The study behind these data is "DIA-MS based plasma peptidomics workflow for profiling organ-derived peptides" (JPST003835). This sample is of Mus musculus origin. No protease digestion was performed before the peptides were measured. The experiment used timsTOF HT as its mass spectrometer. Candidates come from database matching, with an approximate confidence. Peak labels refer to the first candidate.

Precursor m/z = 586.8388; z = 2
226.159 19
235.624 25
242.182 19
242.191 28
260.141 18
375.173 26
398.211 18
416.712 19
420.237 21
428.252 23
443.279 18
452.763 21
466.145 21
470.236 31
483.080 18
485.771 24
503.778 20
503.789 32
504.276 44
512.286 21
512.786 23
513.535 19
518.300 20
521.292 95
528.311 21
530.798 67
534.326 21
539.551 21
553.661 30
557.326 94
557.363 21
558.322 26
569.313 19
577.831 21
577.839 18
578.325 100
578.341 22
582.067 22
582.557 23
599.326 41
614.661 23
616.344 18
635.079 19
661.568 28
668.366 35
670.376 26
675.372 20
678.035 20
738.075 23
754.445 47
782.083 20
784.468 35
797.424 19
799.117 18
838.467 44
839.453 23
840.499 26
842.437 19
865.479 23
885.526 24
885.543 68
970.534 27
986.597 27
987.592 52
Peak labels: 557.33 -> y5 | 885.54 -> y8 | 443.28 -> y8(2+) | 986.60 -> y9 | 375.17 -> b3 | 616.34 -> b5 | 842.44 -> b7 | 970.53 -> b8 | 485.77 -> b8(2+) | 521.29 -> b9(2+) | 470.24 -> b4-H2O | 599.33 -> b5-NH3 | 512.29 -> b9-H2O(2+) | 512.79 -> b9-NH3(2+) | 260.14 -> a2 | 577.83 -> prec-H2O(2+) | 578.33 -> prec-NH3(2+)
Top hit: WTSLKPEKAL (99%)
Formula: C55H89N13O15 | Calculated monoisotopic mass: 1171.6601 Da | Precursor error: +2.5 ppm | Backbone bonds with an ion: 7 of 9